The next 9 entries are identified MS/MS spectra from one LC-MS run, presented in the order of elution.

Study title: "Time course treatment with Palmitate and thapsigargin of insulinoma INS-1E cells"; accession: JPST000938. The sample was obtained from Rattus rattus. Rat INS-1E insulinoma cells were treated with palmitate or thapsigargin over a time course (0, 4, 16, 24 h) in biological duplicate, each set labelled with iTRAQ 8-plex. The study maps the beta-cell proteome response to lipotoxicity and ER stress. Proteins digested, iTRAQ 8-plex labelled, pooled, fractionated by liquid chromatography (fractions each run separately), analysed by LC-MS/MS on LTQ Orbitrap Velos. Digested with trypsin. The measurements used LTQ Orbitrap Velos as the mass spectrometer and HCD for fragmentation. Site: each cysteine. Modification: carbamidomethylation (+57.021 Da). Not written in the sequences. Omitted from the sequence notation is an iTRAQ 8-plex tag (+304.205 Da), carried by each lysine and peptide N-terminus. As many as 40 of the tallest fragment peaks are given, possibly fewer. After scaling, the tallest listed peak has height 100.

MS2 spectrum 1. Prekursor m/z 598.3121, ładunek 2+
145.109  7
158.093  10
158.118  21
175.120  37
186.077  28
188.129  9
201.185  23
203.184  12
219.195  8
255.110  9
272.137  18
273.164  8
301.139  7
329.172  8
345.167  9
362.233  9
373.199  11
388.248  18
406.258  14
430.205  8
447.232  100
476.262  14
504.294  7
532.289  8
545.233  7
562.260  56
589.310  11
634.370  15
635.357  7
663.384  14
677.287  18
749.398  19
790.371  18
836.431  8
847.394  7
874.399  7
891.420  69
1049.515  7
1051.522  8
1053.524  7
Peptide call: TLDDSANR (0.99)
Protein: Adenylosuccinate lyase (Adsl, A6HSY1)
Residues the ladder does not order: A6-N7
Annotated peaks: y1 175.120, y4 447.232, y5 562.260, y6 677.287, y7 790.371, b1 406.258, b3 634.370, b4 749.398, b5 836.431, y1-NH3 158.093, y2-NH3 272.137, y4-NH3 430.205, y5-NH3 545.233, prec-H2O++ 589.310

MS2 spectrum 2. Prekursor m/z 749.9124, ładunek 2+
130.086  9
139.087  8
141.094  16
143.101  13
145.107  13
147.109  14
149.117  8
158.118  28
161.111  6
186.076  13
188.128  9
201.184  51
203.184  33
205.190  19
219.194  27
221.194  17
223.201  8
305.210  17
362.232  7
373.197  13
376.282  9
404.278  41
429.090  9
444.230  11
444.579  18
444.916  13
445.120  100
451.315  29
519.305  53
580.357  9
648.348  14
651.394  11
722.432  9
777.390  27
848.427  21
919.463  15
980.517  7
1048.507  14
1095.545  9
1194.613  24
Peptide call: VDEEAAEK (0.99)
Protein: Tyrosine-protein kinase BAZ1B (Baz1b, A6J0E2)
Residues the ladder does not order: none
Annotated peaks: y1 451.315, y2 580.357, y3 651.394, y4 722.432, y6 980.517, y7 1095.545, b1 404.278, b2 519.305, b3 648.348, b4 777.390, b5 848.427, b6 919.463, b7 1048.507, a1 376.282, cleaved tag 305.210

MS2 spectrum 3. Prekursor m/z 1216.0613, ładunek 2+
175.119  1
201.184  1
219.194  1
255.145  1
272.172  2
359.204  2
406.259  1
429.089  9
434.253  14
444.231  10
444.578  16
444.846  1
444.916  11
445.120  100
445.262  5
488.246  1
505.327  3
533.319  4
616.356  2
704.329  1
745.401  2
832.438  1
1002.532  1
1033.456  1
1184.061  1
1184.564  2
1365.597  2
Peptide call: EVM[Oxidation]ESAVGTSSGSGQSEESPR (0.90)
Residues the ladder does not order: M3-V7, G8-S11, G12-Q15, S16-E17
Annotated peaks: y1 175.119, y2 272.172, y3 359.204, y4 488.246, y6 704.329, y10 1033.456, y14 1365.597, b1 434.253, b2 533.319, y2-NH3 255.145, b3-CH4SO 616.356, b4-CH4SO 745.401, b5-CH4SO 832.438, b7-CH4SO 1002.532, a1 406.259, a2 505.327, prec-CH4SO++ 1184.061, prec-CH4SO++ isotope 1184.564

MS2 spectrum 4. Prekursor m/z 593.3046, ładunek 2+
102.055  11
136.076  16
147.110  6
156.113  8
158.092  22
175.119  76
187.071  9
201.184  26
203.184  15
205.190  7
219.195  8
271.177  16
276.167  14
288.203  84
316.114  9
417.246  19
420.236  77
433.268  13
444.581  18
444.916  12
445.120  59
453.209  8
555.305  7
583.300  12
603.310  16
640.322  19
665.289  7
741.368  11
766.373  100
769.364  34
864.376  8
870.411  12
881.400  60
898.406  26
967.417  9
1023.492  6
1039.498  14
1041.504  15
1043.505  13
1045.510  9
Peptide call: DYGEELR (0.99)
Residues the ladder does not order: none
Annotated peaks: y1 175.119, y2 288.203, y3 417.246, y5 603.310, y6 766.373, b1 420.236, b2 583.300, b3 640.322, b4 769.364, b5 898.406, y1-NH3 158.092, y2-NH3 271.177, a2 555.305, a4 741.368, a5 870.411, internal GE 187.071, internal GEE 316.114, E immonium 102.055, Y immonium 136.076

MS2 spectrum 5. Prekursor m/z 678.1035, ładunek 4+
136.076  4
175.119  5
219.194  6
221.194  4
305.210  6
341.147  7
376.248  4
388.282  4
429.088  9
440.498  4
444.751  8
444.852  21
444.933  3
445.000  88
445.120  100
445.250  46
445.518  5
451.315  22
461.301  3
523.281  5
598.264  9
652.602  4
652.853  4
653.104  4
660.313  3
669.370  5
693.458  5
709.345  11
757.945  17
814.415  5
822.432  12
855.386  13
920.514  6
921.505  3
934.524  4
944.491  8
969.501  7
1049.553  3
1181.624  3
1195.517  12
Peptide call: AM[Oxidation]EGIFIKPGADPSTGHDEL (0.90)
Protein: Stromal cell-derived factor 2-like 1 (Sdf2l1, D4A9Y0)
Residues the ladder does not order: E3-G4, P9-D12, P13-L20
Annotated peaks: y8 855.386, y12 1195.517, y12++ 598.264, y13++ 814.415, y15++ 944.491, b1 376.248, b2 523.281, b4 709.345, b5 822.432, b6 969.501, b8++ 757.945, internal PGAD 341.147, internal FIK 693.458, cleaved tag 305.210

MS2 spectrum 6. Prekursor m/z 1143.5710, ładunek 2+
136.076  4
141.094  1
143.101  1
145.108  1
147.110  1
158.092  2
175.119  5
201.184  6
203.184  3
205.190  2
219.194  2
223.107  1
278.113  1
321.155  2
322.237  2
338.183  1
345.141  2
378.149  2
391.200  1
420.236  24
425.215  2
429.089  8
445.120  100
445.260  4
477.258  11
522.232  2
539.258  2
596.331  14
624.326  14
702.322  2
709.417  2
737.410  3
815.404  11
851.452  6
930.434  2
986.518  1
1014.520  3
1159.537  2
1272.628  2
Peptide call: DGFINYLTQDLYNSYR (0.99)
Protein: Kunitz-type protease inhibitor 1 (Spint1, F7ERY9)
Residues the ladder does not order: T8-Q9
Annotated peaks: y1 175.119, y2 338.183, y3 425.215, y4 539.258, y5 702.322, y6 815.404, y7 930.434, y9 1159.537, y10 1272.628, b1 420.236, b2 477.258, b3 624.326, b4 737.410, b5 851.452, b6 1014.520, y1-NH3 158.092, y2-NH3 321.155, y4-NH3 522.232, a3 596.331, a4 709.417, a6 986.518, internal NY 278.113, internal TQD 345.141, internal INY 391.200, Y immonium 136.076

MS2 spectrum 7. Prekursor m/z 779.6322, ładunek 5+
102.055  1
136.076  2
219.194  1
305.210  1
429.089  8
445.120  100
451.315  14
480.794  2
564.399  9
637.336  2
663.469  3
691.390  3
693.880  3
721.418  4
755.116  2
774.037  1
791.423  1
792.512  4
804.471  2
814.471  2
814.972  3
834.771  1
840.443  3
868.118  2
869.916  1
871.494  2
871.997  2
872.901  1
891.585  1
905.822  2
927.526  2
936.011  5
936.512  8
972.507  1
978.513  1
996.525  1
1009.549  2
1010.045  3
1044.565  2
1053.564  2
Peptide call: SGELLPGDRLVSVNEFSLDNATLAEAVEVLK (0.90)
Residues the ladder does not order: S1-L4, P6-V11, S12-V13, S17-A26
Annotated peaks: y1 451.315, y2 564.399, y3 663.469, y4 792.512, y5 891.585, b4 691.390, b5 804.471, b11++ 721.418, b13++ 814.471, b14++ 871.494, b15++ 936.011, b16++ 1009.549, b17-NH3++ 1044.565, E immonium 102.055, cleaved tag 305.210, b13++ isotope 814.972, b14++ isotope 871.997, b15++ isotope 936.512, b16++ isotope 1010.045

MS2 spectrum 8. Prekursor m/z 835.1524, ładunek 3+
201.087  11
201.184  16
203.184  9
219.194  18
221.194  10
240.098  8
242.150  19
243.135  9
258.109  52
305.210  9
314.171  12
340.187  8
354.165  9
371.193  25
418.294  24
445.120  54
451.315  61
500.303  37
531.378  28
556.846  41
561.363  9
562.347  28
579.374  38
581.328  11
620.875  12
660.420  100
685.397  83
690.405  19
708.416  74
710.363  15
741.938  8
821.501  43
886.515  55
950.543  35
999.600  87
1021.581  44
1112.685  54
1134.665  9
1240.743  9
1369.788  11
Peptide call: LLEPELLQEIAEIEQK (0.99)
Protein: E3 ubiquitin-protein ligase (Dtx3l, D3Z8X6)
Residues the ladder does not order: P4-E5
Annotated peaks: y1 451.315, y2 579.374, y3 708.416, y4 821.501, y5 950.543, y6 1021.581, y7 1134.665, b1 418.294, b2 531.378, b3 660.420, b5 886.515, b6 999.600, b7 1112.685, b8 1240.743, b9 1369.788, y2-H2O 561.363, y2-NH3 562.347, y3-H2O 690.405, internal AE 201.087, internal QE-H2O 240.098, internal LQ 242.150, internal LE 243.135, internal QE 258.109, internal EIA 314.171, internal LEP 340.187, internal LQE 371.193, internal PELLQ 581.328, internal PELLQE 710.363, cleaved tag 305.210

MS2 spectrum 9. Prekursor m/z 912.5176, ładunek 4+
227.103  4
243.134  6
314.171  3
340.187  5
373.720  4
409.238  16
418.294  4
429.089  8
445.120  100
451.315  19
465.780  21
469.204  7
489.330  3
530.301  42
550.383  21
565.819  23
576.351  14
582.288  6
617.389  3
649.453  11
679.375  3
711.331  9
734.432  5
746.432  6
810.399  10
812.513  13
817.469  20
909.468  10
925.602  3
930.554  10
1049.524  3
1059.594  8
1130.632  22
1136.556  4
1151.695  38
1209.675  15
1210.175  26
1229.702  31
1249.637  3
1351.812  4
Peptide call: LAQEALEAVPQNEIEVVSASLPELYVVK (0.99)
Protein: Periodic tryptophan protein 2 homolog (Pwp2, D3ZV54)
Residues the ladder does not order: P10-A19, S20-L21, P22-E23
Annotated peaks: y1 451.315, y2 550.383, y3 649.453, y4 812.513, y5 925.602, y7 1151.695, y7++ 576.351, y9 1351.812, y19++ 1209.675, b1 418.294, b2 489.330, b3 617.389, b4 746.432, b5 817.469, b6 930.554, b7 1059.594, b8 1130.632, b9 1229.702, internal PE 227.103, internal LE 243.134, internal EAL 314.171, internal LPE 340.187, internal PQNE 469.204, internal PQNEI 582.288, internal PQNEIE 711.331, y19++ isotope 1210.175